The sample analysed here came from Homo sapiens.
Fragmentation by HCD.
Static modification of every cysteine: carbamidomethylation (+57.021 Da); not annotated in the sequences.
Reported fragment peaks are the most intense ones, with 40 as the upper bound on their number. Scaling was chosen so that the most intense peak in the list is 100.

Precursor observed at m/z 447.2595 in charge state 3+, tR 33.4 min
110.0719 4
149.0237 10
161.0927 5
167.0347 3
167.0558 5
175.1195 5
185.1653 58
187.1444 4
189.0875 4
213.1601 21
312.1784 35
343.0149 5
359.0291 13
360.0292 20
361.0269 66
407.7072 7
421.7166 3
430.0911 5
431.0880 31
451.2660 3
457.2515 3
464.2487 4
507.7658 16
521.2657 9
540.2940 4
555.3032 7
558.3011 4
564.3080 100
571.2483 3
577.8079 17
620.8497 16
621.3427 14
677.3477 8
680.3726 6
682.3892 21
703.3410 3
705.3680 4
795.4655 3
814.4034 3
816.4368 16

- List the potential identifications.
  VILSIHHLDHR [near certain]

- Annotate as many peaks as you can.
  imm(H): 110.0719
y_1: 175.1195
a_2: 185.1653
b_2: 213.1601
y_2: 312.1784
y_6(2+): 407.7072
internal LSIH: 451.2660
y_7(2+): 464.2487
y_8(2+): 507.7658
y_4: 540.2940
y_9-18(2+): 555.3032
y_9(2+): 564.3080
y_10(2+): 620.8497
y_5: 677.3477
y_6: 814.4034